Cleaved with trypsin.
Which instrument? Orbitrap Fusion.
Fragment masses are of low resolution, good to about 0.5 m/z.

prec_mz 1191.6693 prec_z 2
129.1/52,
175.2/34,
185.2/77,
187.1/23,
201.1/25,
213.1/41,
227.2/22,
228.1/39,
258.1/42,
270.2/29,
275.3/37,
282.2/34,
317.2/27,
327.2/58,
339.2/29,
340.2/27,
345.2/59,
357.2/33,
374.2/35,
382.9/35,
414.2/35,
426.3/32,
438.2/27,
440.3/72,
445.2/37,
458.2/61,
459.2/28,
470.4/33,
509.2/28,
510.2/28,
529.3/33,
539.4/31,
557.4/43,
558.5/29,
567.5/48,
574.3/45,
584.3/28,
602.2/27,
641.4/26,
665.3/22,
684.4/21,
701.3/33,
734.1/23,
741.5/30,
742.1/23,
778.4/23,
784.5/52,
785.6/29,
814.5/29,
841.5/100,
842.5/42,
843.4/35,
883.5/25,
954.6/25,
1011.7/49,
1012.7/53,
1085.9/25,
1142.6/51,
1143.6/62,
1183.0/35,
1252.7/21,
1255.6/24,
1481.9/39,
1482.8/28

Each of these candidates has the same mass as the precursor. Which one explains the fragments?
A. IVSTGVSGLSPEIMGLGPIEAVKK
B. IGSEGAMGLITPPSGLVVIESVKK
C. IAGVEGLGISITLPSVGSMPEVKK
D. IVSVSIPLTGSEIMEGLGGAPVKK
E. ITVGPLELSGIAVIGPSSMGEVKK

Answer: A, IVSTGVSGLSPEIMGLGPIEAVKK.

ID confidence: near certain, 99%
Peak labels:
275.3  y2
374.2  y3
445.2  y4
574.3  y5
784.5  y7
841.5  y8
954.6  y9
1011.7  y10
1142.6  y11
1255.6  y12
1481.9  y14
741.5  y14^2
1085.9  y22^2
213.1  b2
458.2  b5
557.4  b6
701.3  b8
814.5  b9
129.1  y1-H2O
282.2  b3-H2O
440.3  b5-H2O
539.4  b6-H2O
883.5  b10-H2O
185.2  a2
529.3  a6
1183.0  p-H2O^2
785.6  y7 13C
842.5  y8 13C
1482.8  y14 13C